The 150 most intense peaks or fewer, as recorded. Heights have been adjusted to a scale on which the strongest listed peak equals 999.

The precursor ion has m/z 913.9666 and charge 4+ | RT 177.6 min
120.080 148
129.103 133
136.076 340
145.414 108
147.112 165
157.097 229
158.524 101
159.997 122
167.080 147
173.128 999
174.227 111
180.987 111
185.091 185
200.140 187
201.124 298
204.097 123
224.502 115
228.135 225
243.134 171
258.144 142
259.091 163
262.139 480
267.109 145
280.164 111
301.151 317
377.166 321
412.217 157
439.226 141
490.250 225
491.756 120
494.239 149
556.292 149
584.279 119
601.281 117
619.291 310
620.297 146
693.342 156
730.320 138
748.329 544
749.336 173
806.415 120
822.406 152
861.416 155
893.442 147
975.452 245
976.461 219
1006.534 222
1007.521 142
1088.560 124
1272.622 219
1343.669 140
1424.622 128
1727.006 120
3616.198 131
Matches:
  SLGAAGVHEAIYSLLMLEHGFIAPSINIEELDDK | 90%
Calculated monoisotopic mass: 3651.8494 Da | Mass error: -3.3 ppm | Bond coverage: 16 of 33 | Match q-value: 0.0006 | Source protein: 3-oxoacyl-[acyl-carrier-protein] synthase 1 (fabB, B4EZG2) | Neutral mass: 3651.837 Da | Termini: one end was not made by the enzyme | Order taken from the database: S1-L2, A4-E9, Y12-I22, P24-S25
Fragment matches: 147.112 y1, 262.139 y2, 377.166 y3, 490.250 y4, 619.291 y5, 748.329 y6, 861.416 y7, 975.452 y8, 1088.560 y9, 1272.622 y11, 1343.669 y12, 201.124 b2, 258.144 b3, 822.406 b9, 893.442 b10, 1006.534 b11, 129.103 y1-H2O, 601.281 y5-H2O, 730.320 y6-H2O, 439.226 b6-H2O, 173.128 a2, 157.097 internal-GV, 167.080 internal-PS-H2O, 185.091 internal-PS, 200.140 internal-IN-CO, 228.135 internal-IN, 243.134 internal-LE, 259.091 internal-EE, 267.109 internal-HE, 412.217 internal-PSIN, 120.080 imm F, 136.076 imm Y, 620.297 y5 M+1, 749.336 y6 M+1, 976.461 y8 M+1

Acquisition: The study's record names Candida albicans and Proteus mirabilis HI4320. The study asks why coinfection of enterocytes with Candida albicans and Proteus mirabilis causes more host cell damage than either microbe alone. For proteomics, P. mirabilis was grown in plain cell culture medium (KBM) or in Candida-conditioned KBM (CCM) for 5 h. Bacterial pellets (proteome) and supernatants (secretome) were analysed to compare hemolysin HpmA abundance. Sample conditions: strain: HI4320; medium: KBM cell culture medium; treatment: none (unconditioned medium); time: 5 h. Digest: trypsin. The measurements were made on Q Exactive HF.